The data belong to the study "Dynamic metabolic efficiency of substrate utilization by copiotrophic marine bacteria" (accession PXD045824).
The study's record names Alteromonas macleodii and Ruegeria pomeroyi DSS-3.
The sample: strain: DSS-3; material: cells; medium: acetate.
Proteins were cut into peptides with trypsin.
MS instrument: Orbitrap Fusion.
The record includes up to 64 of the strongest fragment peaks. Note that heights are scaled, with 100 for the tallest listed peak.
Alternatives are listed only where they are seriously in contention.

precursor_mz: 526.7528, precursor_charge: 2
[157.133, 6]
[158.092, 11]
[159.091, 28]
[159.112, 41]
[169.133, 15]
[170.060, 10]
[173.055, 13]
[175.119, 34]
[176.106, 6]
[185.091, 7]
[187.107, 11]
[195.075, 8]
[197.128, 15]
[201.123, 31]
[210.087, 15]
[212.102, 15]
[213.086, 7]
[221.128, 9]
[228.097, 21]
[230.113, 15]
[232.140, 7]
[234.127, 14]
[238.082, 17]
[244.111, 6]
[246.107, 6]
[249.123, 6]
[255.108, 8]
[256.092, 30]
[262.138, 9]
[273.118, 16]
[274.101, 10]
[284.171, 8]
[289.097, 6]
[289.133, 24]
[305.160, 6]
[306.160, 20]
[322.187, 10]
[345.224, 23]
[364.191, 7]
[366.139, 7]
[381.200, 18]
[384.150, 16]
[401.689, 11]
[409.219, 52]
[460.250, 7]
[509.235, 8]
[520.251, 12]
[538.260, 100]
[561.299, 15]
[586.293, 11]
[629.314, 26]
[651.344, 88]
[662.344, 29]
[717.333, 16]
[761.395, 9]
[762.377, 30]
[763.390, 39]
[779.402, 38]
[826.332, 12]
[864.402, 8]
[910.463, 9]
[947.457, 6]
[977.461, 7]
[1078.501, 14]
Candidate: DGTQIESFR
Confidence in the match: firm, 99%
Mods: none | Calculated monoisotopic mass: 1051.4934 Da | Precursor error: -2.3 ppm | Explained intensity: 45% | Backbone bonds with an ion: 7 of 8 | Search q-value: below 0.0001 | Protein: Large ribosomal subunit assembly factor BipA (typA, Q5LRU3) | Position in protein: 243-251 | Observed mass: 1051.491 Da
Assignments: {"175.12": "y1", "322.19": "y2", "409.22": "y3", "538.26": "y4", "651.34": "y5", "779.40": "y6", "173.06": "b2", "274.10": "b3", "158.09": "y1-NH3", "305.16": "y2-NH3", "520.25": "y4-H2O", "761.40": "y6-H2O", "762.38": "y6-NH3", "381.20": "y6-H2O 2+", "256.09": "b3-H2O", "384.15": "b4-H2O", "246.11": "a3", "212.10": "internal TQ-H2O", "230.11": "internal TQ"}
Probably mixed in: AAFTTTDGLR (2+, m/z 526.77): y3 345.22, y4 460.25, y5 561.30, y6 662.34, y7 763.39, y8 910.46